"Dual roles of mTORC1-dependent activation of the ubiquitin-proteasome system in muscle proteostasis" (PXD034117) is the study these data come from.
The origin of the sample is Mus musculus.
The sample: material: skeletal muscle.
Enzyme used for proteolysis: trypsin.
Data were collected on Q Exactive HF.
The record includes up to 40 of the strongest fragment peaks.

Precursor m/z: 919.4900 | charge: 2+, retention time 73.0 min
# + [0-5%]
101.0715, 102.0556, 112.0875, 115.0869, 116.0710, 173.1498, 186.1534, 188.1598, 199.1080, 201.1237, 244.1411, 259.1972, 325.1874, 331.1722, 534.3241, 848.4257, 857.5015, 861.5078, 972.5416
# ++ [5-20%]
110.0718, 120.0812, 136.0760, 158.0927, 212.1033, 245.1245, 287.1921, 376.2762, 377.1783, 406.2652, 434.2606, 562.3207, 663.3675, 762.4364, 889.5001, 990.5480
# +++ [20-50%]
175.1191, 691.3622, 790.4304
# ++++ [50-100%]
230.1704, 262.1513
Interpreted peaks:
mz,ion
101.0715,immonium Q
102.0556,immonium E
112.0875,immonium R-NH3
120.0812,immonium F
158.0927,y1-NH3
175.1191,y1
199.1080,int(TP)
201.1237,int(VT)
212.1033,int(PN)
230.1704,intact tag
244.1411,y2-H2O
245.1245,y2-NH3
259.1972,a1
262.1513,y2
287.1921,b1
325.1874,int(PNI)
377.1783,y3
406.2652,a2
434.2606,b2
534.3241,a3
562.3207,b3
663.3675,a4
691.3622,b4
762.4364,a5
790.4304,b5
848.4257,y7
861.5078,a6
889.5001,b6
972.5416,b7-H2O
990.5480,b7
Possible sequences:
- [TMT6plex]-GFQEVVTPNIFN[Deamidated]SR: 0.99
Modifications: a TMT 6/10/11-plex tag on the N-terminus and deamidation on N12; Precursor mass error: +4.4 ppm; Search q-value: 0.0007; Protein: Threonine--tRNA ligase 1, cytoplasmic (Tars1, Q9D0R2); Residues: 367-380; Precursor neutral mass: 1836.965 Da